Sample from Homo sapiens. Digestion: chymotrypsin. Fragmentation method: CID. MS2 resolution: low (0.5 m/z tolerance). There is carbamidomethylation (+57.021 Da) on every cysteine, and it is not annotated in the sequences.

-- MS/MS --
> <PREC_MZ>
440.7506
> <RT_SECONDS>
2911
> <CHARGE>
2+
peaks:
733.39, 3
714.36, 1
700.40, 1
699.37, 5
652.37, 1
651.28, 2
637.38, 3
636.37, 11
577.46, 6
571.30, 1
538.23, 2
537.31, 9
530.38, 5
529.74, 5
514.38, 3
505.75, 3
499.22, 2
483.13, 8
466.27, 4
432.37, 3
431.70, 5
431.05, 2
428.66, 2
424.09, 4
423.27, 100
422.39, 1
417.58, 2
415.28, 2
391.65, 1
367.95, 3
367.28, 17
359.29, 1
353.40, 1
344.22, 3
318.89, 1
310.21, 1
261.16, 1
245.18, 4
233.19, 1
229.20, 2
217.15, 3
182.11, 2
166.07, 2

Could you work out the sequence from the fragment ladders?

The precursor at m/z 440.7506, charge 2+, has a neutral mass of 879.487 Da.

y series, read from the C-terminus, starting from water plus a proton (19.018):
y1 182.11: +163.09 = Y
y2 310.21: +128.10 = K/Q
y3 367.28: +57.07 = G
y4 466.27: +98.99 = V
y5 537.31: +71.04 = A
y6 636.37: +99.06 = V
y7 733.39: +97.02 = P
Gap between the last y ion and the whole peptide (MH+): 147.10 = F

b series, read from the N-terminus, beginning at a proton (1.007):
b2 245.18: +244.17 = possibly D + E, or F + P, or L/I + M, or M(+15.99) + P (order not shown)
b3 344.22: +99.04 = V
b4 415.28: +71.06 = A
b5 514.38: +99.10 = V
b7 699.37: +184.99 = possibly A + N, or G + K/Q (order not shown)
From the last b ion up to MH+ less water: 163.11 = Y

So the match is FPVAVGKY, and its mass works out to 879.485 Da. Telling K from Q takes more than these masses.

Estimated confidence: 99%
Peak identities:
367.28	y3
636.37	y6
537.31	y5
699.37	b7
245.18	b2
466.27	y4
217.15	a2
733.39	y7
344.22	b3
514.38	b5
637.38	y6 13C
182.11	y1
538.23	y5 13C
415.28	b4
310.21	y2
700.40	b7 13C